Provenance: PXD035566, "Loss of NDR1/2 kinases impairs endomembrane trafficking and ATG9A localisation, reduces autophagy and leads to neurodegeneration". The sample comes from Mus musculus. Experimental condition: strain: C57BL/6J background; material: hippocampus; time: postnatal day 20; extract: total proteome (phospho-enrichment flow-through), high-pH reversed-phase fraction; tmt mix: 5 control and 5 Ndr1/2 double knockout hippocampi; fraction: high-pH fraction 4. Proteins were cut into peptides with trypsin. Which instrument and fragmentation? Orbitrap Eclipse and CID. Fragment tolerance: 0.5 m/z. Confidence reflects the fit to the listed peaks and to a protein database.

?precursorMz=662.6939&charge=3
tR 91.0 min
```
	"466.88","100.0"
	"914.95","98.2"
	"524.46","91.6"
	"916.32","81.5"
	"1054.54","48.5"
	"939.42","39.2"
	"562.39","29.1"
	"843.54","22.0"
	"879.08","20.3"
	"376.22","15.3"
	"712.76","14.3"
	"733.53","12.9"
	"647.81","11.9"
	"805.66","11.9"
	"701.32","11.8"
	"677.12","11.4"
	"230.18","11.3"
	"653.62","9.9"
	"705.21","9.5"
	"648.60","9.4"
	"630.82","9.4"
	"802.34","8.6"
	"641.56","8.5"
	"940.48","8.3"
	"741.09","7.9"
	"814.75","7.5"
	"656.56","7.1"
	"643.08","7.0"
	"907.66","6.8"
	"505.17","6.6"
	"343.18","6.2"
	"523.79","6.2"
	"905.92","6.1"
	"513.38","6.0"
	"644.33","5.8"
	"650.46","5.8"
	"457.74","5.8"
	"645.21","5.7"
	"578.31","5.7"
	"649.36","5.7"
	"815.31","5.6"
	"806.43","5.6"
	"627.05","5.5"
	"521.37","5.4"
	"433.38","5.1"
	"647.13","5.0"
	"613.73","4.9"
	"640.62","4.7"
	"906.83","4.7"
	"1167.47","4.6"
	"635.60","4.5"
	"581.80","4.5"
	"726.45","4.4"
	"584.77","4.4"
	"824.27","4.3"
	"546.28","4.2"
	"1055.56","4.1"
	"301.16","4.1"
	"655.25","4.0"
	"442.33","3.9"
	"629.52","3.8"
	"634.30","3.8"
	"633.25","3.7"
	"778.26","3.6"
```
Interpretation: (+229.16)-AGYGVFDDITRGEK(+229.16), 0.99
Modifications: a TMT 6/10/11-plex tag on the N-terminus and a TMT 6/10/11-plex tag on K14 | Monoisotopic mass: 1985.0624 Da | Error: -1.3 ppm | Bonds covered: 11 of 13 | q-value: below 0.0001 | Protein match: Alsin (Als2, Q920R0) | Protein's organism: Mus musculus | Neutral mass: 1985.060 Da | Residues whose order the peaks leave open: G2-Y3, T10-R11
Labelled peaks:
mz,ion
301.16,b1
376.22,y1
466.88,y6++
505.17,y2
521.37,b3
524.46,y7++
562.39,y3
578.31,b4
581.80,y8++
655.25,y9++
677.12,b5
701.32,y4-NH3
705.21,y10++
712.76,b11++
733.53,y11++
802.34,y5-NH3
805.66,b13++ or y12-H2O++
824.27,b6
843.54,y13++
939.42,b7
940.48,b7 isotope
1054.54,b8
1055.56,b8 isotope
1167.47,b9